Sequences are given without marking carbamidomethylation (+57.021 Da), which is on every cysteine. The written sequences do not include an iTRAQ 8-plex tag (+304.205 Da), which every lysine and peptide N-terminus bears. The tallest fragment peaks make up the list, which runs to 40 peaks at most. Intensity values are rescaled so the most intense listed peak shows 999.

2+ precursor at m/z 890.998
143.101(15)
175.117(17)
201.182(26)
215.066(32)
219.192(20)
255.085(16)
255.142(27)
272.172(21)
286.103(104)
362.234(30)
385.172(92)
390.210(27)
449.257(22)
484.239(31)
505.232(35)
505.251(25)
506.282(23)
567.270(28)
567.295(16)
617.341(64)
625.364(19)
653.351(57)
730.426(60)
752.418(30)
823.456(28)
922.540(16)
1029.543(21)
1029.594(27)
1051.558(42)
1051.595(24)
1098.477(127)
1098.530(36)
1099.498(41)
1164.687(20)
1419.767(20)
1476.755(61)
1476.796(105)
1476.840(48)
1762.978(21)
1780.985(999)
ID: GSGFVAVEIPFTPR [very high, 99%]
Elemental formula: C76[13C]7H129N20[15N]O22; Bond coverage: 10 of 13; Protein: Clp R domain-containing protein (Ahy_A08g041178, A0A445C1V2); Location: 195-208
Fragment matches: [(175.117, "y1"), (255.142, "y2-NH3"), (272.172, "y2"), (362.234, "b1"), (506.282, "b3"), (617.341, "y5"), (653.351, "b4"), (730.426, "y6"), (752.418, "b5"), (823.456, "b6"), (922.540, "b7"), (1051.558, "b8"), (1419.767, "y13"), (1780.985, "precursor")]

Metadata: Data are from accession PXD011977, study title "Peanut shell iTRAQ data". The biological source of the sample is Arachis hypogaea. Conditions of this sample: run type: fraction series; material: shell; extract: high-pH reversed-phase peptide fraction; itraq channels: mixed treatment conditions. The sample was digested using trypsin. These spectra were measured on TripleTOF 5600.